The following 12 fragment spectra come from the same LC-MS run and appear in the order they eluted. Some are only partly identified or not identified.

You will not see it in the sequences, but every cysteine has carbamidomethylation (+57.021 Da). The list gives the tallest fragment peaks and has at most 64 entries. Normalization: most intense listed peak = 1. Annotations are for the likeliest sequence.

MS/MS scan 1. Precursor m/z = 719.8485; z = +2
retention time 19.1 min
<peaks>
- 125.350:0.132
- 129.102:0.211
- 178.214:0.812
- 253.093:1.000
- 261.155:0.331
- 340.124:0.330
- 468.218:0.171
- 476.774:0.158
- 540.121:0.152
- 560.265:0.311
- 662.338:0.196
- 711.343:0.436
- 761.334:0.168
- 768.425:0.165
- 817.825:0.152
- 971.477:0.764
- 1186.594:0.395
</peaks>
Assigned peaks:
261.155	y2 +NK
560.265	y5 +PSD
761.334	y7 +SN
971.477	y9 +PI
1186.594	y11 +SK
662.338	y12 2+ +H
253.093	b2 +DH
340.124	b3 +S
468.218	b4 +K
129.102	y1-H2O
711.343	prec-NH3 2+
Proposed sequence: DHSKPISNPSDNK
Est. probability: 99%
Mods: none | Chemical formula: C59H95N19O23 | Precursor mass error: -1.6 ppm | Protein's organism: Homo sapiens

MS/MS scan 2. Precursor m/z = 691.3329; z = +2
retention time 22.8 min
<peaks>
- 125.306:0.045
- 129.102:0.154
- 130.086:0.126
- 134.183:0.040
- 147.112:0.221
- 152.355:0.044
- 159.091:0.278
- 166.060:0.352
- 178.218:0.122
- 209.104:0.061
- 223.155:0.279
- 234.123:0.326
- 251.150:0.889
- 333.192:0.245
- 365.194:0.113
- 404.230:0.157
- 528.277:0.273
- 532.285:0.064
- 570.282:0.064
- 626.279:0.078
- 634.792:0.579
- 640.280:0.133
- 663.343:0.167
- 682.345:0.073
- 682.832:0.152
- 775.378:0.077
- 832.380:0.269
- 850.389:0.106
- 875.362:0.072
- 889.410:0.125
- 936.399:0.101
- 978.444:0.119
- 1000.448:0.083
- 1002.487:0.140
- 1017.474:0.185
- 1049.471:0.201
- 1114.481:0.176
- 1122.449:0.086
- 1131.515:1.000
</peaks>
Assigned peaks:
147.112	y1 +K
333.192	y2 +W
404.230	y3 +A
532.285	y4 +Q
775.378	y6 +NE
889.410	y7 +N
1017.474	y8 +Q
1131.515	y9 +N
634.792	y10 2+ +H
251.150	b2 +IH
365.194	b3 +N
850.389	b7
978.444	b8 +Q
1049.471	b9 +A
129.102	y1-H2O
130.086	y1-NH3
1000.448	y8-NH3
1114.481	y9-NH3
626.279	y10-NH3 2+
832.380	b7-H2O
223.155	a2
682.832	prec-NH3 2+
159.091	imm W
Proposed sequence: IHNQNNEQAWK
Est. probability: 99%
Mods: none | Chemical formula: C59H88N20O19 | Precursor mass error: -1.6 ppm | Protein's organism: Homo sapiens

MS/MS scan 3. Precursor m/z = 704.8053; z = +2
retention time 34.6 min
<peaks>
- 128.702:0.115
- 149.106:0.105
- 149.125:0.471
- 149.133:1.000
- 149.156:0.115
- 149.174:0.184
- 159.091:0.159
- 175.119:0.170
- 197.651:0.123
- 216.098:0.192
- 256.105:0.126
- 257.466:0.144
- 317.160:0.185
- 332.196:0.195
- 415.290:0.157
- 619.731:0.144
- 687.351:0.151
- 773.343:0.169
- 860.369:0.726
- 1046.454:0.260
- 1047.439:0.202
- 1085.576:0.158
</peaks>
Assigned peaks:
175.119	y1 +R
773.343	y6
860.369	y7 +S
1046.454	y8 +W
216.098	b3 +GGT
159.091	imm W
Proposed sequence: GGTFWSCEATHR
Est. probability: 90%
Mods: only the fixed ones | Chemical formula: C60H85N19O19S | Precursor mass error: -2.1 ppm | Protein's organism: Homo sapiens

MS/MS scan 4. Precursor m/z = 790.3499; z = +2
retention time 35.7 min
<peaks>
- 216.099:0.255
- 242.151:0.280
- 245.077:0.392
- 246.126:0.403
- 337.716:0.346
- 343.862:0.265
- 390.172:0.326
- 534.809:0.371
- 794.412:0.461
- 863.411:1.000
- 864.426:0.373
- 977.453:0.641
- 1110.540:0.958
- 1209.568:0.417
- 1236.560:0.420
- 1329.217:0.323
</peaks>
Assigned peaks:
863.411	y6
977.453	y7 +N
1236.560	y9 +CV
245.077	b2 +DE
Proposed sequence: DEVCVNPYHYQR
Est. probability: 90%
Mods: only the fixed ones | Chemical formula: C68H98N20O22S | Precursor mass error: -2.1 ppm

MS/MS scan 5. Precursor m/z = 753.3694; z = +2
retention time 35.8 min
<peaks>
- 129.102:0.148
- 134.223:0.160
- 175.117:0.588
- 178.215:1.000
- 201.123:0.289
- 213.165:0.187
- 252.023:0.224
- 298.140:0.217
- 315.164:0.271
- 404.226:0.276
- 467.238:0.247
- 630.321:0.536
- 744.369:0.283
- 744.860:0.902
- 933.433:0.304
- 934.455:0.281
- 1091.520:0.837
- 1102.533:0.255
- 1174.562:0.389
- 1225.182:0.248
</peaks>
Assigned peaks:
175.117	y1 +R
404.226	y4 +ASA
630.321	y6 +PE
315.164	b3 +NSL
1102.533	b9
1174.562	y10-NH3
298.140	b3-NH3
744.369	prec-H2O 2+
744.860	prec-NH3 2+
201.123	int. SL
Proposed sequence: NSLEEFRPEASAR
Est. probability: 90%
Mods: none | Chemical formula: C63H100N20O23 | Precursor mass error: -1.8 ppm | Protein's organism: Homo sapiens

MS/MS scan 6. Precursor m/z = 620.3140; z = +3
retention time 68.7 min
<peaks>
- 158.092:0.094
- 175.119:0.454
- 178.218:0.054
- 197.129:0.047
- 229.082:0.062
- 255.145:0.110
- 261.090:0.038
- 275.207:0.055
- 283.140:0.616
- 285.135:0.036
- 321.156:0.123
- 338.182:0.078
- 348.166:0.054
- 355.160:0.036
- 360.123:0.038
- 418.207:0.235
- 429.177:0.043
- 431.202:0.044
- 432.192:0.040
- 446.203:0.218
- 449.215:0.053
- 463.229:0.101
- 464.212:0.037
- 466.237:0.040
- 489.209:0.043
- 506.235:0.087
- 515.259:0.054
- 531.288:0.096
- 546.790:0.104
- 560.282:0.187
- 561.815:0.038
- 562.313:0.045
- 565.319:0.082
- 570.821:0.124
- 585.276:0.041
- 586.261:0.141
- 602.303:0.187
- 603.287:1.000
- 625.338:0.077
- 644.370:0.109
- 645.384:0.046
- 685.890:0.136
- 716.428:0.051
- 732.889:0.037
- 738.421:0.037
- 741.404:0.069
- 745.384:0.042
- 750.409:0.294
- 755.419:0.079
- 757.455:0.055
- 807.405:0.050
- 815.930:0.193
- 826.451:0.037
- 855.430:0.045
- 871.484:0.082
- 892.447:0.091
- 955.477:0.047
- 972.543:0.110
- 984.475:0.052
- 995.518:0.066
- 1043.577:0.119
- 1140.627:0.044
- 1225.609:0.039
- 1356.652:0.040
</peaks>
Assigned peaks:
275.207	y2 +KK
645.384	y5 +EQL
716.428	y6 +A
565.319	y9 2+ +RQE
685.890	y11 2+ +QL
750.409	y12 2+ +E
815.930	y13 2+ +M
229.082	b2 +[+42.0106]-GE
360.123	b3 +M
741.404	y12-H2O 2+
Proposed sequence: [+42.0106]-GEMEQLRQEAEQLKK
Est. probability: 99%
Mods: acetylation on the N-terminus | Chemical formula: C77H131N23O28S | Precursor mass error: -2.8 ppm | Protein's organism: Homo sapiens
Likely interfering peptide: VPATNLILGEGR, charge 2, m/z 620.35; its peaks: y1 175.119, b2 197.129, y4 418.207, y5 531.288, y6 644.370, y7 757.455, y9 972.543, y10 1043.577

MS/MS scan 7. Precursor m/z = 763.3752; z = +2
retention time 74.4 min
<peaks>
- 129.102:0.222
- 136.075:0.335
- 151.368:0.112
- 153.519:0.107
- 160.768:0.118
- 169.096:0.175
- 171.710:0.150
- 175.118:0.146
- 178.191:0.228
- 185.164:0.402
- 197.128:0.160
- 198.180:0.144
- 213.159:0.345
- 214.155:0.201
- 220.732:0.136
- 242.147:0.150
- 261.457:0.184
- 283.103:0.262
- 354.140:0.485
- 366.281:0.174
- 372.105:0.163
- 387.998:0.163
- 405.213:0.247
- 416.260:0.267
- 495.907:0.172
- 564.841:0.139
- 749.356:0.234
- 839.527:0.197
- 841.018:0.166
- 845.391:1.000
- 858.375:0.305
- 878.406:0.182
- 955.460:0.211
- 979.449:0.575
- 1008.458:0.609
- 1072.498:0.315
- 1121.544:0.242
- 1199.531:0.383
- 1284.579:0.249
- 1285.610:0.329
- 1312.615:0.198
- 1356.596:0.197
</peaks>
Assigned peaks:
175.118	y1 +R
416.260	y4 +AGI
845.391	y8
1008.458	y9 +Y
1121.544	y10 +I
1284.579	y11 +Y
242.147	b2 +QL
405.213	b3 +Y
214.155	a2
136.075	imm Y
Proposed sequence: QLYIYPGCDAGIR
Est. probability: 99%
Mods: only the fixed ones | Chemical formula: C68H104N18O20S | Precursor mass error: -2.4 ppm | Protein's organism: Homo sapiens

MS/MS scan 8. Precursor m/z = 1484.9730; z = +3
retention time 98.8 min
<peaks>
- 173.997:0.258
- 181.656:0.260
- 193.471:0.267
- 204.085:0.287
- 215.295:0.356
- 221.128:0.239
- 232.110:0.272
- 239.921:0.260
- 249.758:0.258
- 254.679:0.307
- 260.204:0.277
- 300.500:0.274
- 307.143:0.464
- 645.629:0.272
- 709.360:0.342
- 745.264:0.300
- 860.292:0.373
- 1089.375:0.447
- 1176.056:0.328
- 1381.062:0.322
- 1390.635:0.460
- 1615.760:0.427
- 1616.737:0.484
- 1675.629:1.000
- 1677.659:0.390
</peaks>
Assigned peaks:
307.143	y2 +CK
745.264	y5 +YCD
860.292	y6 +D
1089.375	y8 +ND
1675.629	y13
709.360	b7
1615.760	b14
Proposed sequence: GVSLTNHHFYDESKPFTCLDGSATIPFDQVNDDYCDCK
Est. probability: 60%
Runners-up: another sequence or form (40%)

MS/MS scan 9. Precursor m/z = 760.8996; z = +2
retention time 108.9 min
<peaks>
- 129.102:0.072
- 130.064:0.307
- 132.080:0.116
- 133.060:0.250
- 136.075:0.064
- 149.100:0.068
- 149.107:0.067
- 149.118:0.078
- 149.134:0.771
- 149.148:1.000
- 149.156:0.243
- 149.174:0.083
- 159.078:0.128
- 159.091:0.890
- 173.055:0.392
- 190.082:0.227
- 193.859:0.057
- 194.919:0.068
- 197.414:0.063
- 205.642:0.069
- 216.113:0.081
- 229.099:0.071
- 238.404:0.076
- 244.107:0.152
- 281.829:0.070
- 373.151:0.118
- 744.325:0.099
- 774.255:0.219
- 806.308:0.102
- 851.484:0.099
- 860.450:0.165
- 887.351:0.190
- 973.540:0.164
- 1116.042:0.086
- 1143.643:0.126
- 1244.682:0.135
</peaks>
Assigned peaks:
860.450	y7
973.540	y8 +I
1143.643	y10 +GL
1244.682	y11 +T
Proposed sequence: FETGLIELELSNR
Est. probability: 90%
Mods: none | Chemical formula: C67H109N17O23 | Precursor mass error: -2.3 ppm | Protein's organism: Homo sapiens

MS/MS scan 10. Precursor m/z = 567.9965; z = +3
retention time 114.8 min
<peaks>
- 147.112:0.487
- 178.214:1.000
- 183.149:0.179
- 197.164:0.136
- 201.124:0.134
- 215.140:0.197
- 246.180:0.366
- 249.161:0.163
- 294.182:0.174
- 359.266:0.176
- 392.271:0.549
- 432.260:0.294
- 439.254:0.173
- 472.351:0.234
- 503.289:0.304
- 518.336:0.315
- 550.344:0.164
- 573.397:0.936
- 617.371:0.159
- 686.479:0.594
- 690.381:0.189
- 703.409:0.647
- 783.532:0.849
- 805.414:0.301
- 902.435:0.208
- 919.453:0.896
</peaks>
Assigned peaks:
147.112	y1 +K
246.180	y2 +V
359.266	y3 +I
472.351	y4 +L
573.397	y5 +T
686.479	y6 +L
783.532	y7 +P
392.271	y7 2+
518.336	b4
690.381	b6 +GD
805.414	b7 +D
919.453	b8 +N
902.435	b8-NH3
215.140	int. LT
Proposed sequence: KIYIGDDNPLTLIVK
Est. probability: 99%
Mods: none | Chemical formula: C79H132N18O23 | Precursor mass error: -2.1 ppm | Protein's organism: Homo sapiens

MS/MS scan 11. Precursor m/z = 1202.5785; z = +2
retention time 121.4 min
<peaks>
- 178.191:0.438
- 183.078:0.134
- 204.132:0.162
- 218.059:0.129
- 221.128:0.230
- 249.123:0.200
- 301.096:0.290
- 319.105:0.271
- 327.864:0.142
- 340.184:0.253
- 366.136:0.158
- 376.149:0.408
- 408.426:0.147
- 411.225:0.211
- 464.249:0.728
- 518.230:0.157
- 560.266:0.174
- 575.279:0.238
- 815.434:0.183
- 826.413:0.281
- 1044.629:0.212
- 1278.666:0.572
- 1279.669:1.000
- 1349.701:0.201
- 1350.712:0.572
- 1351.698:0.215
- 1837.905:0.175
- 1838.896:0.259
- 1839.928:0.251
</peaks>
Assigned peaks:
204.132	y2 +GK
464.249	y4 +PY
826.413	y7 +AYQ
1278.666	y11
1349.701	y12 +A
1837.905	y16
249.123	b2 +TF
575.279	y5-NH3
221.128	a2
301.096	int. CGT-H2O
319.105	int. CGT
340.184	int. PEI
376.149	int. PDY
560.266	int. PDYIA
1838.896	y16 isotope
Proposed sequence: TFCGTPDYIAPEIIAYQPYGK
Est. probability: 90%
Mods: only the fixed ones | Chemical formula: C112H162N24O33S | Precursor mass error: -1.3 ppm

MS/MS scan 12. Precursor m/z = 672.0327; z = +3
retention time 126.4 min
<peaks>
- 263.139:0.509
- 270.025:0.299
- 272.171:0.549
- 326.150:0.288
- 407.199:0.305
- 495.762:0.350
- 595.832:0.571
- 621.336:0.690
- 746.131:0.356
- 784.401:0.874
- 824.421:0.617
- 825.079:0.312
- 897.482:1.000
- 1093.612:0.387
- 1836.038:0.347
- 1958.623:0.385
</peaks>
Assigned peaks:
407.199	y3 +MTR
621.336	y5 +TL
784.401	y6 +Y
897.482	y7 +L
1093.612	y9 +PV
595.832	y10 2+ +P
824.421	b7
Proposed sequence: LPKPDLCPPVLYTLMTR
Est. probability: 90%
Mods: only the fixed ones | Chemical formula: C92H152N22O24S2 | Precursor mass error: -1.4 ppm | Protein's organism: Homo sapiens

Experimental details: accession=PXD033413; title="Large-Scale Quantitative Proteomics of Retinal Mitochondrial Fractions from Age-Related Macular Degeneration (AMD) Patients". Biological source: Homo sapiens. Sample details: material: retinal pigment epithelium, organelle-enriched fraction; clinical group: no AMD (Minnesota Grading System stage 1). The enzyme used for digestion was trypsin. Data were collected on Orbitrap Fusion Lumos.